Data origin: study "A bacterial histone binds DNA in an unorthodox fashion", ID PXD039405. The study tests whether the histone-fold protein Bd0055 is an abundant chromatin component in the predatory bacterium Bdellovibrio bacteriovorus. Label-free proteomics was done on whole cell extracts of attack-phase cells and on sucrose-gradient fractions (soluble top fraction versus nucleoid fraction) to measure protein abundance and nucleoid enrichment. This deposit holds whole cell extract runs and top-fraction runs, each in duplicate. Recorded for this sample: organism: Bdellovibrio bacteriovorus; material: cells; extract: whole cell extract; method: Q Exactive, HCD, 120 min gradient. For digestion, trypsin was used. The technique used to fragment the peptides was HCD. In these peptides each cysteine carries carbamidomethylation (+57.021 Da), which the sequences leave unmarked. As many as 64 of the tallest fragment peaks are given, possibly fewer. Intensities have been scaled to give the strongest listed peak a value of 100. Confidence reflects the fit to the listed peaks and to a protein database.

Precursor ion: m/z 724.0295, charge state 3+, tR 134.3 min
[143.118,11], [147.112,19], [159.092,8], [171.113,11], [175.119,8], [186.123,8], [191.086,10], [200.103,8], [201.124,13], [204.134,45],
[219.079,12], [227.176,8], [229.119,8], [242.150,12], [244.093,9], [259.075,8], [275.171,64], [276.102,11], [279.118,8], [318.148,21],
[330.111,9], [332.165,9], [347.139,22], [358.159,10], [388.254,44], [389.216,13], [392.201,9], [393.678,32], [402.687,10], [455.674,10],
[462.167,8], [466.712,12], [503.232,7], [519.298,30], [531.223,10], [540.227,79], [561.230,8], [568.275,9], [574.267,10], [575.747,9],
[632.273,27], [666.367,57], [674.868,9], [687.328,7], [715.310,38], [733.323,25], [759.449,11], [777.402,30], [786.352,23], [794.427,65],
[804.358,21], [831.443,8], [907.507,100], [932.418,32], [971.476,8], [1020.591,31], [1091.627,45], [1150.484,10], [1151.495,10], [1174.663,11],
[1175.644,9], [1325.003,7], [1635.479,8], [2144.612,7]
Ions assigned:
  147.112 y1
  204.134 y2
  275.171 y3
  388.254 y4
  519.298 y5
  666.367 y6
  794.427 y7
  907.507 y8
  1020.591 y9
  1091.627 y10
  171.113 b2
  318.148 b3
  561.230 b5
  632.273 b6
  733.323 b7
  804.358 b8
  932.418 b9
  1150.484 b11
  186.123 y2-18
  777.402 y7-17
  1174.663 y11-64
  568.275 b6-64
  715.310 b7-18
  786.352 b8-18
  143.118 a2
  191.086 AM[Oxidation]-28 internal
  200.103 AQ internal
  219.079 AM[Oxidation] internal
  227.176 LL internal
  242.150 LQ internal
  244.093 QD internal
  276.102 M[Oxidation]Q internal
  279.118 FM internal
  332.165 M[Oxidation]AL internal
  347.139 AM[Oxidation]Q internal
  389.216 LQF internal
  392.201 FML internal
  462.167 AM[Oxidation]QD internal
  1151.495 b11 M+1
Candidates: {"VAM[Oxidation]QDATAQM[Oxidation]ALLQFMLAGK": "99%"}
Elemental formula: C93H156N24O29S3
Calculated monoisotopic mass: 2169.0632 Da
Order taken from the database: V1-A2, Q4-D5